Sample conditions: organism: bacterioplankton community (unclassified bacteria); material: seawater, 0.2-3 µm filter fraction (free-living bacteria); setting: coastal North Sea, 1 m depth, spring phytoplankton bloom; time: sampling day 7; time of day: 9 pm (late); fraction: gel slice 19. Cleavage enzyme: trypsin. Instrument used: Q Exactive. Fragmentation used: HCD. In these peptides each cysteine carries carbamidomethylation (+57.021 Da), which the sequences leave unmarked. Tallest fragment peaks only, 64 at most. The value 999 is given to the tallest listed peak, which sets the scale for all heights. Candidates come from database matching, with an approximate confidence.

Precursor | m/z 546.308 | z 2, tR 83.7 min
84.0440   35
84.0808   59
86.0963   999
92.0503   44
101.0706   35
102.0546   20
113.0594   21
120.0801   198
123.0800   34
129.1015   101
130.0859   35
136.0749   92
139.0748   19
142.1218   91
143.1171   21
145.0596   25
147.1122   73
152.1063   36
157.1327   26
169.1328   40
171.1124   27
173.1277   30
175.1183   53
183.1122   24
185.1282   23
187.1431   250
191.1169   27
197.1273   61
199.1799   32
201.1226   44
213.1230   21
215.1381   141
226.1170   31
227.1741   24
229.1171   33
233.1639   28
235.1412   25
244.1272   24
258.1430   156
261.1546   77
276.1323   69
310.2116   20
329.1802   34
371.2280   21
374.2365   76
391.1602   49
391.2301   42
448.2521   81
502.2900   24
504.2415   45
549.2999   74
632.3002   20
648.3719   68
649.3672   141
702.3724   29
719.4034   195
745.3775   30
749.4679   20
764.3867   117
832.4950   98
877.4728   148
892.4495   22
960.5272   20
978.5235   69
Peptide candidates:
1) LTLDFQLNK (99%)
Modified residues: none
Calculated mass: 1090.6023 Da
Intensity explained: 63%
Bond coverage: 8 of 8
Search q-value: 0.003
Measured neutral mass: 1090.601 Da
Order not shown by the fragments: none
Matched peaks: {"immonium Q-NH3": 84.0440, "immonium K-NH3": 84.0808, "immonium L/I": 86.0963, "immonium Q": 101.0706, "immonium F": 120.0801, "y1-H2O": 129.1015, "y1-NH3": 130.0859, "y1": 147.1122, "a2": 187.1431, "b2-H2O": 197.1273, "int(LD-CO)": 201.1226, "b2": 215.1381, "int(LD)": 229.1171, "y2-NH3": 244.1272, "y2": 261.1546, "int(FQ)": 276.1323, "b3-H2O": 310.2116, "y3": 374.2365, "int(DFQ)": 391.1602, "y4": 502.2900, "int(LDFQ)": 504.2415, "y5": 649.3672, "y6": 764.3867, "y7": 877.4728, "y8": 978.5235}